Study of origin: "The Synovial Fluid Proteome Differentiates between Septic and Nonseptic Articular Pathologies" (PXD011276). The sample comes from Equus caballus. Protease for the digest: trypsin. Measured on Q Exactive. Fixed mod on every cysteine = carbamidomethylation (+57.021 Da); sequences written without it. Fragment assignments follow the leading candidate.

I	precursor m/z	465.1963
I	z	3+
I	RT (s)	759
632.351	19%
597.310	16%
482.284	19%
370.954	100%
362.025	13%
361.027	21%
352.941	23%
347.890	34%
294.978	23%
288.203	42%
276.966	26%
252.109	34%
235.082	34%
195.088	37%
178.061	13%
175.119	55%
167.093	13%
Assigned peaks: y_1 at 175.119; y_2 at 288.203; y_4 at 482.284; y_5 at 597.310; b_2 at 252.109; b_2-NH3 at 235.082
Peptide call: NHEGDEDDGHLR
How sure: 0.90
Formula: C54H80N20O24 | Theoretical neutral mass: 1392.5654 Da | Backbone bonds with an ion: 5 of 11 | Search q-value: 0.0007 | Source protein: E3 ubiquitin-protein ligase CHIP (STUB1, F7DNP2) | Protein positions: 183-194 | Species: Equus caballus | Observed mass: 1392.567 Da | Order not shown by the fragments: N1-H2, E3-D7, G9-H10